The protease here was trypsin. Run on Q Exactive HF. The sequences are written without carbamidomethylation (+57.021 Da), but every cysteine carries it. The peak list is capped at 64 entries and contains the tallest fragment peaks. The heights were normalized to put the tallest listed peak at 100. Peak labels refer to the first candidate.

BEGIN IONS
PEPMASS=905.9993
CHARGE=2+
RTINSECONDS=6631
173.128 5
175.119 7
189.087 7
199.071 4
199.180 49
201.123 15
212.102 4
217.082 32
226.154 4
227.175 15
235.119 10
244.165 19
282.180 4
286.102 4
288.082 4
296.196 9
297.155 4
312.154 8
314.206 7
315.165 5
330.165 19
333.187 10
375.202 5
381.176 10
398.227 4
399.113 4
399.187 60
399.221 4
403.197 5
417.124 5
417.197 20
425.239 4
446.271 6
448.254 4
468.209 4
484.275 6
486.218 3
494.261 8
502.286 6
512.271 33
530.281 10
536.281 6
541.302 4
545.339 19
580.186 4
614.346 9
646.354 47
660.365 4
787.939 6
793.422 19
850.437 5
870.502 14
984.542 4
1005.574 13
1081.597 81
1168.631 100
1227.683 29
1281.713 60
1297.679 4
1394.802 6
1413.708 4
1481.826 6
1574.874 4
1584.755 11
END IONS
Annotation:
ion	m/z
y1	175.119
y3	333.187
y4	446.271
y5	545.339
y6	660.365
y8	870.502
y9	984.542
y10	1081.597
y10++	541.302
y11	1168.631
y12	1281.713
y13	1394.802
y14	1481.826
b2	217.082
b3	330.165
b4	417.197
b5	530.281
b2-H2O	199.071
b3-H2O	312.154
b4-H2O	399.187
b5-H2O	512.271
a2	189.087
a5	502.286
internal-LS-CO	173.128
internal-II-CO	199.180
internal-LS	201.123
internal-PN	212.102
internal-II	227.175
internal-LSI-H2O	296.196
internal-LSI	314.206
internal-PLDV	425.239
Possible identities:
#1 SELSIISPNPLDVISAR [0.99]
Modifications: none | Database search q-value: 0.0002 | Protein match: Collagen alpha-6(VI) chain (COL6A6, A0A2B4SLF6) | Location: 813-829 | Taxon: Stylophora pistillata | Measured neutral mass: 1809.984 Da